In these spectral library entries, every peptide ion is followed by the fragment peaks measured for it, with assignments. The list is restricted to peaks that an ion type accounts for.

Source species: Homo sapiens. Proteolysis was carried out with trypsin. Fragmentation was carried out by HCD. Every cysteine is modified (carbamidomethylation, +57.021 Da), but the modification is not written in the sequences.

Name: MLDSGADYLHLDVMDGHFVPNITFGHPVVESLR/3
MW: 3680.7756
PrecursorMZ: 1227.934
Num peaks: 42
110.072 12 imm. H
175.120 6 y_1
212.103 7 internal PN
217.137 10 a_2
245.133 5 b_2
342.158 7 internal GHF
360.160 4 b_3
375.234 8 y_3
504.277 5 y_4
603.348 5 y_5
690.275 7 b_7
783.425 40 y_14^2
799.467 45 y_7
832.961 11 y_15^2
853.353 5 b_8
906.483 6 y_16^2
935.912 27 b_17^2
966.434 5 b_9
993.552 19 y_9
1003.544 8 y_18^2
1009.442 26 b_18^2
1009.944 37 b_18^2 iso1
1058.982 32 b_19^2
1103.488 10 b_10
1108.224 6 y_30^3
1140.623 15 y_10
1216.574 11 b_11
1222.271 10 precursor-NH3^3
1233.621 5 y_22^2
1241.665 20 y_11
1290.179 6 y_23^2
1331.611 7 b_12
1354.765 5 y_12
1358.692 14 y_24^2
1430.671 6 b_13
1548.832 6 y_14-NH3
1565.845 100 y_14
1664.923 10 y_15
1676.756 10 b_15
1733.772 5 b_16
1811.985 5 y_16
2116.935 11 b_19
Conf.: near certain

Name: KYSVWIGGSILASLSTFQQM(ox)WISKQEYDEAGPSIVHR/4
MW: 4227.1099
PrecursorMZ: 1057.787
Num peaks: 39
159.091 39 imm. W
175.118 36 y_1
199.180 25 internal IL-CO
201.123 16 internal SI
227.175 16 internal IL
312.177 29 y_2
354.709 20 y_6^2
383.223 17 y_7^2
411.245 36 y_3
478.265 23 b_4
505.238 28 internal TFQQ
611.360 13 y_5
664.348 20 b_5
672.868 15 b_13-H2O^2
708.413 61 y_6
765.435 100 y_7
777.427 39 b_6
836.470 54 y_8
858.419 20 y_15^2
960.492 30 b_9-H2O
965.514 57 y_9
978.500 48 b_9
1073.573 25 b_10-H2O
1080.538 45 y_10
1081.524 23 y_18^2
1091.584 84 b_10
1137.042 15 y_19-NH3^2
1204.670 23 b_11
1243.599 34 y_11
1275.710 27 b_12
1283.105 13 y_21^2
1344.734 28 b_13-H2O
1345.149 28 y_23-CH4SO^2
1362.737 18 b_13
1372.641 30 y_12
1377.151 43 y_23^2
1500.691 15 y_13
1512.726 17 y_26^2
1715.831 37 y_15
Conf.: near certain